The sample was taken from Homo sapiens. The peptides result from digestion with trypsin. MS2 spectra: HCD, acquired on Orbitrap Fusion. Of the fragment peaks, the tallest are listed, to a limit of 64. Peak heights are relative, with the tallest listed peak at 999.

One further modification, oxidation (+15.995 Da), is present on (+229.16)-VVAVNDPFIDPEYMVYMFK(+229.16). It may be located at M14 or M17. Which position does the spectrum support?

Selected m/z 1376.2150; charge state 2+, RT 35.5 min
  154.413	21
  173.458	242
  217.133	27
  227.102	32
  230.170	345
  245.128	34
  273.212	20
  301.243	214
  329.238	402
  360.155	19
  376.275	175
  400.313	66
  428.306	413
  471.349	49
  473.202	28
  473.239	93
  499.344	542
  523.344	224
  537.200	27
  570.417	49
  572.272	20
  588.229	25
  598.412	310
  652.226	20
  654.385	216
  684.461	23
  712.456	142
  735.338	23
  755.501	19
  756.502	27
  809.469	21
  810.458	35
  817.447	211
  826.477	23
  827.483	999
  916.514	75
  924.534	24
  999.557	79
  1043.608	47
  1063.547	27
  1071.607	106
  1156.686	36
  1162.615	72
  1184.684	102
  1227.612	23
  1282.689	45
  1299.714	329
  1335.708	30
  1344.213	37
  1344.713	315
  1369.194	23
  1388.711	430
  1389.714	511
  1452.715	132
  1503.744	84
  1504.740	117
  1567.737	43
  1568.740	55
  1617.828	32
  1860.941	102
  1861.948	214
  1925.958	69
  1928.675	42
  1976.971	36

Result: site M14, (+229.16)-VVAVNDPFIDPEYM(+15.99)VYMFK(+229.16). Take y3 at 654.385, y4 at 817.447 and y5 at 916.514: this evidence fits M14 and not M17.

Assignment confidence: secure
What each peak is: 217.133 int(PF-CO), 227.102 int(PE), 230.170 whole tag, 245.128 int(PF), 301.243 a1, 329.238 b1, 360.155 int(DPF), 376.275 y1, 400.313 a2, 428.306 b2, 471.349 a3, 473.239 int(DPFI), 499.344 b3, 523.344 y2, 537.200 int(PEYM(+15.99)), 570.417 a4, 598.412 b4, 654.385 y3, 684.461 a5, 712.456 b5, 809.469 b6-H2O, 810.458 b6-NH3, 817.447 y4, 827.483 b6, 916.514 y5, 924.534 b7, 999.557 y6-CH4SO, 1043.608 a8, 1063.547 y6, 1071.607 b8, 1156.686 a9, 1162.615 y7-CH4SO, 1184.684 b9, 1282.689 b10-NH3, 1299.714 b10, 1344.213 parent-CH4SO^2, 1388.711 y9-CH4SO, 1389.714 y9-CH4SO+i, 1452.715 y9, 1503.744 y10-CH4SO, 1504.740 y10-CH4SO+i, 1567.737 y10, 1568.740 y10+i, 1860.941 y13-CH4SO, 1861.948 y13-CH4SO+i